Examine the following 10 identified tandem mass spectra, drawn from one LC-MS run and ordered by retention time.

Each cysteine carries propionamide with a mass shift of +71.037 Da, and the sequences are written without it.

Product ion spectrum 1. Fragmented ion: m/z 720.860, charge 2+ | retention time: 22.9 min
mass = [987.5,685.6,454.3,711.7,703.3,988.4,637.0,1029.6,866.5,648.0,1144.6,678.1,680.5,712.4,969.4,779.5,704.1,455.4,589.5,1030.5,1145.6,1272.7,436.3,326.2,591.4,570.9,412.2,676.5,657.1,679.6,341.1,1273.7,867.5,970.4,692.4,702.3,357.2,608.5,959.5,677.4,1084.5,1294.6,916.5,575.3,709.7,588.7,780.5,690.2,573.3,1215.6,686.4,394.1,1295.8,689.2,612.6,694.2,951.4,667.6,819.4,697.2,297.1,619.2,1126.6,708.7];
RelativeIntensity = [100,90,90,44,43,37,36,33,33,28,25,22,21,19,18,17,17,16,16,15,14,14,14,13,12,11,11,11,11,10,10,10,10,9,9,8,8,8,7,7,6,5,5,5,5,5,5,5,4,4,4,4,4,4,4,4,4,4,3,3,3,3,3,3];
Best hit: APGADYSSTHPPLK
Estimated confidence: confident, 99%
Assigned peaks: 987.5 [b10] | 685.6 [y13(2+)] | 454.3 [y4] | 711.7 [precursor-H2O(2+)] | 988.4 [b10 isotope] | 637.0 [y12(2+)] | 1029.6 [y9] | 866.5 [y8] | 648.0 [b13(2+)] | 1144.6 [y10] | 969.4 [b10-H2O] | 779.5 [y7] | 455.4 [y4 isotope] | 1030.5 [y9 isotope] | 1145.6 [y10 isotope] | 1272.7 [y12] | 436.3 [y4-H2O] | 591.4 [y5] | 412.2 [b5] | 676.5 [y13-H2O(2+)] | 1273.7 [y12 isotope] | 867.5 [y8 isotope] | 970.4 [b10-H2O isotope] | 692.4 [y6] | 357.2 [y3] | 608.5 [y11(2+)] | 959.5 [a10] | 1084.5 [b11] | 1294.6 [b13] | 575.3 [b6] | 780.5 [y7 isotope] | 1215.6 [y11] | 394.1 [b5-H2O] | 1295.8 [b13 isotope] | 297.1 [b4] | 1126.6 [y10-H2O]

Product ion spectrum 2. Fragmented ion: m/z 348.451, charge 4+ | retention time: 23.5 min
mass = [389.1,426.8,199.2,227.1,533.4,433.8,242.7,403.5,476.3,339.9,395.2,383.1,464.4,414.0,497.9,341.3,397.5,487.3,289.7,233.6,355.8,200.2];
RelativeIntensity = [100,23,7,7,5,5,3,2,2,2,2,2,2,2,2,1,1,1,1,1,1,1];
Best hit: IIVAKPGLDGHDR
Estimated confidence: confident, 99%
Assigned peaks: 389.1 [y11(3+)] | 426.8 [y12(3+) or y3] | 227.1 [b2] | 533.4 [y10(2+)] | 433.8 [y8(2+)] | 242.7 [y4(2+)]

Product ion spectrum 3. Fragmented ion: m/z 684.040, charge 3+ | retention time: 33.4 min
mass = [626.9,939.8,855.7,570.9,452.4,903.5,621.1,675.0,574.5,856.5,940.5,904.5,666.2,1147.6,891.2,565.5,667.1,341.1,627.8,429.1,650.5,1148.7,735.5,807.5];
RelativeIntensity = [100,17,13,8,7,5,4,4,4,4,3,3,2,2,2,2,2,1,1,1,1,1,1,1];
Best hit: TAPAPQEKPVGAPANTVVFR
Estimated confidence: fairly confident, 90%
Assigned peaks: 626.9 [y18(3+)] | 939.8 [y18(2+)] | 855.7 [y16(2+)] | 570.9 [y16(3+)] | 452.4 [y8(2+)] | 903.5 [y8] | 574.5 [b12(2+)] | 904.5 [y8 isotope] | 1147.6 [b12] | 1148.7 [b12 isotope] | 735.5 [y6]

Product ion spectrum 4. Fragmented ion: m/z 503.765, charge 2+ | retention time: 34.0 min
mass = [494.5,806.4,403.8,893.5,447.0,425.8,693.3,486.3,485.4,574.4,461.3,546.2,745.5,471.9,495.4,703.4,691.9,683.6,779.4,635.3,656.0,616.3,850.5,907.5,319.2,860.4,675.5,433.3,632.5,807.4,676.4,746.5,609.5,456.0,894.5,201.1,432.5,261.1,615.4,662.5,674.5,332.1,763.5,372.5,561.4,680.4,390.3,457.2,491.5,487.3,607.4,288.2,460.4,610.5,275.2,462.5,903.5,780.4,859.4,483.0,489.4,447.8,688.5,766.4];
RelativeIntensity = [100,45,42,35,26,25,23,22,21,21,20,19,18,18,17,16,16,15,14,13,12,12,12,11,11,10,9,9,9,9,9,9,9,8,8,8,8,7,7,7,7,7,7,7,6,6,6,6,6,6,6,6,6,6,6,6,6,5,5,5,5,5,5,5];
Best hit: ISLM[Oxidation]NIGDK
Estimated confidence: confident, 99%
Assigned peaks: 494.5 [precursor-H2O(2+)] | 806.4 [y7] | 403.8 [y7(2+)] | 893.5 [y8] | 693.3 [y6] | 461.3 [b4] | 546.2 [y5] | 745.5 [b7] | 319.2 [y3] | 860.4 [b8] | 433.3 [a4] | 807.4 [y7 isotope] | 746.5 [b7 isotope] | 894.5 [y8 isotope] | 201.1 [b2] | 688.5 [b6]

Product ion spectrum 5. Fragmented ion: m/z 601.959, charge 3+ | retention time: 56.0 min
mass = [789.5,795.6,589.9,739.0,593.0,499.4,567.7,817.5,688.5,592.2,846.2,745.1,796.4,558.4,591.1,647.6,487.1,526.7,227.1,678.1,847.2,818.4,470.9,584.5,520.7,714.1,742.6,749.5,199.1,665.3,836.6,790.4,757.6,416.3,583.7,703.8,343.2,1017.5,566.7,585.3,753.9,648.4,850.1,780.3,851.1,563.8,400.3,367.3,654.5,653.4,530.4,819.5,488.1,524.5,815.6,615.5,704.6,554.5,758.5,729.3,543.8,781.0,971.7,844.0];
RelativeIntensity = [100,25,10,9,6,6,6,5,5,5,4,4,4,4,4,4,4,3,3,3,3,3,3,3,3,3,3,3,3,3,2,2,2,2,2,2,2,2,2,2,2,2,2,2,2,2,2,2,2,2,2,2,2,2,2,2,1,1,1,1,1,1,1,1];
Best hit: LITFDQLHSAMDEQR
Estimated confidence: confident, 99%
Assigned peaks: 789.5 [y13(2+)] | 589.9 [b5] | 739.0 [y12(2+)] | 591.1 [b5 isotope] | 227.1 [b2] | 678.1 [y5] | 199.1 [a2] | 665.3 [y11(2+)] | 416.3 [b7(2+)]

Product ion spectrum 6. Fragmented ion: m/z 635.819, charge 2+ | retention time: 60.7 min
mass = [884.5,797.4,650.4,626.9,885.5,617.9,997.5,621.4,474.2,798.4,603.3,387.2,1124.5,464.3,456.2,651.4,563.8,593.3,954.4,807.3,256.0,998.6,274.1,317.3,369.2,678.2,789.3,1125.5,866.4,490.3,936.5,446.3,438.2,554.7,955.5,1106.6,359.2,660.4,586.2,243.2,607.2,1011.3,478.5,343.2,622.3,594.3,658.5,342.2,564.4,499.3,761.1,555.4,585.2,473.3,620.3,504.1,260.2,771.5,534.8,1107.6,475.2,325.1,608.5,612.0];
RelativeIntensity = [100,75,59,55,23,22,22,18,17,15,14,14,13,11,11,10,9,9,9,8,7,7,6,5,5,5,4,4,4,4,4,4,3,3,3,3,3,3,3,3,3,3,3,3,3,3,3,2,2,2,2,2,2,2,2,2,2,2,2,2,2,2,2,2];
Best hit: GSELSFGEFGLK
Estimated confidence: confident, 99%
Assigned peaks: 884.5 [y8] | 797.4 [y7] | 650.4 [y6] | 626.9 [precursor-H2O(2+)] | 885.5 [y8 isotope] | 997.5 [y9] | 621.4 [b6] | 474.2 [b5] | 798.4 [y7 isotope] | 603.3 [b6-H2O] | 387.2 [b4] | 1124.5 [b11] | 464.3 [y4] | 456.2 [b5-H2O] | 651.4 [y6 isotope] | 563.8 [y10(2+)] | 593.3 [y5] | 954.4 [b9] | 807.3 [b8] | 256.0 [b3-H2O] | 998.6 [y9 isotope] | 274.1 [b3] | 317.3 [y3] | 369.2 [b4-H2O] | 678.2 [b7] | 789.3 [b8-H2O] | 1125.5 [b11 isotope] | 866.4 [y8-H2O] | 936.5 [b9-H2O] | 955.5 [b9 isotope] | 1106.6 [b11-H2O] | 359.2 [a4] | 660.4 [b7-H2O] | 243.2 [y2-NH3] | 607.2 [y11(2+)] | 1011.3 [b10] | 622.3 [b6 isotope] | 594.3 [y5 isotope] | 499.3 [y9(2+)] | 260.2 [y2] | 1107.6 [b11-H2O isotope] | 475.2 [b5 isotope]

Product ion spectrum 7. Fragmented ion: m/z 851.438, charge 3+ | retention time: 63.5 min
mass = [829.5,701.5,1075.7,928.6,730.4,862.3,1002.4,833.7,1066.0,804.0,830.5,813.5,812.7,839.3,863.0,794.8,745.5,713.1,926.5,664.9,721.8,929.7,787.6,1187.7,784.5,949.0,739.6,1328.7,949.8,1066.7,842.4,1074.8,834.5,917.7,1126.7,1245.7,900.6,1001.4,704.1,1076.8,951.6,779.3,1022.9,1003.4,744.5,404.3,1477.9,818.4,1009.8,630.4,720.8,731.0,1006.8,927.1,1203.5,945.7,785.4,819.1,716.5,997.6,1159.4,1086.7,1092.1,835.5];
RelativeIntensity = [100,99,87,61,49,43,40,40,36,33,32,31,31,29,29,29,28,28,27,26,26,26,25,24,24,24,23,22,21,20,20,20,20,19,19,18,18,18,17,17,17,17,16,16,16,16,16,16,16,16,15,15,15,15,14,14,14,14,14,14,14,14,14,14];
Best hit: VTPQVDANTGYVTMFVQPTVSVAK
Estimated confidence: fairly confident, 90%
Assigned peaks: 829.5 [y8] | 701.5 [y7] | 1075.7 [y10] | 928.6 [y9] | 730.4 [b14-H2O(2+)] | 862.3 [b16(2+)] | 1066.0 [b20-H2O(2+)] | 804.0 [b15-H2O(2+)] | 830.5 [y8 isotope] | 812.7 [b15(2+)] | 926.5 [b9] | 664.9 [b13-H2O(2+)] | 929.7 [y9 isotope] | 739.6 [b14(2+)] | 1328.7 [b13-H2O] | 917.7 [b17-H2O(2+)] | 1245.7 [b12] | 704.1 [y13(2+)] | 1076.8 [y10 isotope] | 404.3 [y4] | 1477.9 [b14]

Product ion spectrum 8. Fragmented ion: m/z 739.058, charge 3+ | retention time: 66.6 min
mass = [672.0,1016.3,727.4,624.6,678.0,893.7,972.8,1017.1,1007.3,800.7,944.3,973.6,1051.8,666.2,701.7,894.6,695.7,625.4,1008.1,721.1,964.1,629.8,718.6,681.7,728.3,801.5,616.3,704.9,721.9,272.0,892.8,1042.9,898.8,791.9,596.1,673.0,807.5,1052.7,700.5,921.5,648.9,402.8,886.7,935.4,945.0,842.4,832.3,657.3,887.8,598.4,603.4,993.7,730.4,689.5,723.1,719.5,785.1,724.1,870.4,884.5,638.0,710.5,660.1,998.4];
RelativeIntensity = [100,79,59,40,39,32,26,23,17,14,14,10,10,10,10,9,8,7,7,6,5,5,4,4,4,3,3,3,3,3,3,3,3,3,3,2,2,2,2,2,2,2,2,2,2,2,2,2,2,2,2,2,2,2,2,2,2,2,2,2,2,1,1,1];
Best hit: LASGTWQQIVLVDFDNRPR
Estimated confidence: confident, 99%
Assigned peaks: 672.0 [y11(2+) or y17-H2O(3+)] | 1016.3 [y17(2+)] | 727.4 [b7-NH3 or y12-H2O(2+)] | 678.0 [y17(3+)] | 893.7 [y14(2+)] | 972.8 [y16(2+) or b17(2+)] | 1007.3 [y17-H2O(2+)] | 800.7 [y13(2+)] | 944.3 [y15(2+)] | 1051.8 [y18(2+)] | 701.7 [y18(3+)] | 695.7 [y18-H2O(3+) or y18-NH3(3+)] | 629.8 [y15(3+)] | 616.3 [b6]

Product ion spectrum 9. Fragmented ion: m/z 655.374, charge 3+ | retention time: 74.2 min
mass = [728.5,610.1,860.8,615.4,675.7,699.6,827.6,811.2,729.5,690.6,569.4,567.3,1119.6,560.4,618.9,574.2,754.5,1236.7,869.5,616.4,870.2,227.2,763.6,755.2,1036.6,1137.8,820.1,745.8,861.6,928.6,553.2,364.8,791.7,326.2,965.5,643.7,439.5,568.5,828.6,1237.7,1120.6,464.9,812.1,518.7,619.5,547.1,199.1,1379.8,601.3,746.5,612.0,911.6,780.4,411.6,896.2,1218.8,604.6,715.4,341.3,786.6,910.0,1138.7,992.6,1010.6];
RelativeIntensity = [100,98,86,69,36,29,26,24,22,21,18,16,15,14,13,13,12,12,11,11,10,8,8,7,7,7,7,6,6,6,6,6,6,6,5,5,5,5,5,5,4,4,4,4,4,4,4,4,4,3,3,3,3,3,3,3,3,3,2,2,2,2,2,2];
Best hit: LIVIQPWDATVIPEIEK
Estimated confidence: confident, 99%
Assigned peaks: 728.5 [y6] | 610.1 [b11-H2O(2+)] | 860.8 [y15-H2O(2+)] | 615.4 [y5] | 675.7 [b12(2+)] | 699.6 [y12(2+)] | 827.6 [y7] | 811.2 [y14-H2O(2+)] | 729.5 [y6 isotope] | 690.6 [y12-H2O(2+)] | 569.4 [b10(2+)] | 567.3 [b5] | 1119.6 [b10-H2O] | 560.4 [b10-H2O(2+)] | 618.9 [b11(2+)] | 754.5 [y13-H2O(2+)] | 1236.7 [b11] | 869.5 [y15(2+)] | 616.4 [y5 isotope] | 227.2 [b2] | 763.6 [y13(2+)] | 1036.6 [b9] | 1137.8 [b10] | 820.1 [y14(2+)] | 928.6 [y8] | 364.8 [y6(2+)] | 326.2 [b3] | 965.5 [b8] | 439.5 [b4] | 568.5 [b5 isotope] | 828.6 [y7 isotope] | 1237.7 [b11 isotope] | 464.9 [y8(2+)] | 1379.8 [y12-H2O] | 1218.8 [b11-H2O] | 1138.7 [b10 isotope]

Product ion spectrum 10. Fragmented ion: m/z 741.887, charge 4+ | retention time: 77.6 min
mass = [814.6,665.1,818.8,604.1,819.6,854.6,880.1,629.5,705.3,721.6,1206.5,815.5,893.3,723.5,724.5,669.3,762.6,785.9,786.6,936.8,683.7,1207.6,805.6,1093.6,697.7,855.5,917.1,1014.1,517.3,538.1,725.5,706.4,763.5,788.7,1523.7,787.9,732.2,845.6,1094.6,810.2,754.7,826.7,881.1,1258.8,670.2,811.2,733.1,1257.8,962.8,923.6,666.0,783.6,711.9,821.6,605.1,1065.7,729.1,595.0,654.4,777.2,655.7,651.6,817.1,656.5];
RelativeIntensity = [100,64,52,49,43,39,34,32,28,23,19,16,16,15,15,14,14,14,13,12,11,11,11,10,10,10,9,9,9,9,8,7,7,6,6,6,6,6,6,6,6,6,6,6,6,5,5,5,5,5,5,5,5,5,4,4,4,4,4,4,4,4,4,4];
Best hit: IFSSTDLESLLMGELAPLASAITSDINR
Estimated confidence: fairly confident, 90%
Assigned peaks: 814.6 [y16(2+)] | 665.1 [y13(2+)] | 818.8 [b15(2+)] | 604.1 [y5] | 854.6 [b16(2+)] | 880.1 [y17(2+)] | 629.5 [y12(2+)] | 705.3 [y6] | 721.6 [y14(2+)] | 1206.5 [b11] | 893.3 [b8] | 669.3 [b12(2+)] | 762.6 [b14(2+)] | 785.9 [y15(2+)] | 936.8 [y18(2+)] | 1207.6 [b11 isotope] | 805.6 [y16-H2O(2+)] | 1093.6 [b10] | 517.3 [y4] | 706.4 [y6 isotope] | 1523.7 [b14] | 1094.6 [b10 isotope] | 1257.8 [y12] | 605.1 [y5 isotope]

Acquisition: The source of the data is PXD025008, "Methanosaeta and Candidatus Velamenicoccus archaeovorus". Sample details: run type: fraction series; organism: Methanosaeta and Candidatus Velamenicoccus archaeovorus (enrichment culture); material: cells; medium: methanogenic medium with limonene as carbon source; fraction: gel slice 10. The protease here was trypsin. MS instrument: LTQ Orbitrap Velos | fragmentation: CID. Fragment m/z values are accurate only to about 0.5.